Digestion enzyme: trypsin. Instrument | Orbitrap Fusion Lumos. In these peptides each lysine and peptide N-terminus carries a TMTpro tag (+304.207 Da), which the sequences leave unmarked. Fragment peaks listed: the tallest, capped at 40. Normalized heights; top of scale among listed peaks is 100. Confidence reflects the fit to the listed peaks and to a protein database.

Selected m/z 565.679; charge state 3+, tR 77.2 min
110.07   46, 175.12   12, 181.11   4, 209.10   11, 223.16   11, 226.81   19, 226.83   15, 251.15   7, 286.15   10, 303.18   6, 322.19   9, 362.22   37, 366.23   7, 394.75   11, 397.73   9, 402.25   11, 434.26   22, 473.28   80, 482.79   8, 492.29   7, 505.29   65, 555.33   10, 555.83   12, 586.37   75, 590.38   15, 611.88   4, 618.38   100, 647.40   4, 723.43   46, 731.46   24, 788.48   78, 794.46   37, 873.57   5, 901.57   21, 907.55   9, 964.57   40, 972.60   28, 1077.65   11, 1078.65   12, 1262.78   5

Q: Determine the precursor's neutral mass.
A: Computed: 1694.015 Da. Method: (m/z − 1.00728) × 3.

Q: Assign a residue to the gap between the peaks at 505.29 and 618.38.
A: Observed 113.09, residue mass 113.08, matched to leucine or isoleucine (L/I).

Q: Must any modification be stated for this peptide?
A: No, there is none to report.

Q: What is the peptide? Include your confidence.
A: EALIGLAHIAVQR
Probability: 0.99
Competing matches: none in contention

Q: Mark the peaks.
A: {"110.07": "H immonium", "175.12": "y1", "181.11": "AH-CO internal", "209.10": "AH internal", "223.16": "HI-CO internal", "251.15": "HI internal", "286.15": "y2-NH3", "303.18": "y2", "322.19": "LAH internal", "362.22": "y6 2+", "397.73": "y7 2+", "402.25": "y3", "434.26": "b1", "473.28": "y4", "482.79": "y9 2+", "505.29": "b2", "555.33": "b8 2+", "555.83": "b8 2+ 13C", "586.37": "y5", "590.38": "a3", "611.88": "b9 2+", "618.38": "b3", "647.40": "b10 2+", "723.43": "y6", "731.46": "b4", "788.48": "b5", "794.46": "y7", "873.57": "a6", "901.57": "b6", "907.55": "y8", "964.57": "y9", "972.60": "b7", "1077.65": "y10", "1078.65": "y10 13C"}